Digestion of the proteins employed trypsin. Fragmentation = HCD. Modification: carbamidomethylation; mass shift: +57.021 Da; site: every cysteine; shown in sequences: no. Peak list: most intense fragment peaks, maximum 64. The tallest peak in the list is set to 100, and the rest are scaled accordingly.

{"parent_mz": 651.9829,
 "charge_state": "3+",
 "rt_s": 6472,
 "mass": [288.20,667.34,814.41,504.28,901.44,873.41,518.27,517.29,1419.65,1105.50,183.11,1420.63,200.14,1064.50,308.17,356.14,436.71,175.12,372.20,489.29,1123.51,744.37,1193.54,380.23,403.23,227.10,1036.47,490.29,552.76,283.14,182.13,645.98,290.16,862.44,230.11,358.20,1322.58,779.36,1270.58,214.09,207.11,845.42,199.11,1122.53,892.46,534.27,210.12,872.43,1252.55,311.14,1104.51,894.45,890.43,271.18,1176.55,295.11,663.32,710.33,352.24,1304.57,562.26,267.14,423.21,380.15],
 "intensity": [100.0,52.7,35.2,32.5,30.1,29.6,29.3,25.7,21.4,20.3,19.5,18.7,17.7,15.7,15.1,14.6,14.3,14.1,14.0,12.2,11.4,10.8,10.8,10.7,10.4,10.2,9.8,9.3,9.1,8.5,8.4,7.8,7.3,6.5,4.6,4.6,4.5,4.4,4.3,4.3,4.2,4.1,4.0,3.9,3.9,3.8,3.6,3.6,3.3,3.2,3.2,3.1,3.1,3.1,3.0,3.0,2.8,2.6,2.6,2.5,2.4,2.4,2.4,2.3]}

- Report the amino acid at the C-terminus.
  Arginine, i.e. R.

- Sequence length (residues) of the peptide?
  Residue count: 16.

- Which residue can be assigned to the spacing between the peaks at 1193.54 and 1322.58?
  Taking the difference yields 129.04, in agreement with glutamate (E), residue mass 129.04.

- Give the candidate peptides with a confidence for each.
  * QVGLHPEEYSFYTDLR [confident]

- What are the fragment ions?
  175.12 -> y1; 199.11 -> int(PE-CO); 200.14 -> a2; 210.12 -> b2-H2O; 227.10 -> int(PE); 267.14 -> b3-H2O; 271.18 -> y2-NH3; 283.14 -> int(FY-CO); 288.20 -> y2; 308.17 -> int(GLH); 311.14 -> int(FY); 356.14 -> int(PEE); 372.20 -> b7-H2O++; 380.15 -> int(EYS); 380.23 -> b4-H2O; 403.23 -> y3; 436.71 -> b8-H2O++; 504.28 -> y4; 517.29 -> b5-H2O; 518.27 -> b5-NH3; 645.98 -> p-H2O+++; 667.34 -> y5; 710.33 -> y11++; 744.37 -> b7-NH3; 814.41 -> y6; 862.44 -> a8; 872.43 -> b8-H2O; 873.41 -> b8-NH3; 890.43 -> b8; 901.44 -> y7; 1036.47 -> b9-NH3; 1064.50 -> y8; 1122.53 -> b10-H2O; 1123.51 -> b10-NH3; 1193.54 -> y9; 1270.58 -> b11-NH3; 1304.57 -> y10-H2O; 1322.58 -> y10; 1419.65 -> y11

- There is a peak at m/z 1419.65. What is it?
  Assignment for m/z 1419.65: y11, i.e. the last 11 residues (PEEYSFYTDLR), charge 1+.

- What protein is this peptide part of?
  Asparagine--tRNA ligase (asnS, Q6MP15, Bdellovibrio bacteriovorus), residues 457 to 472.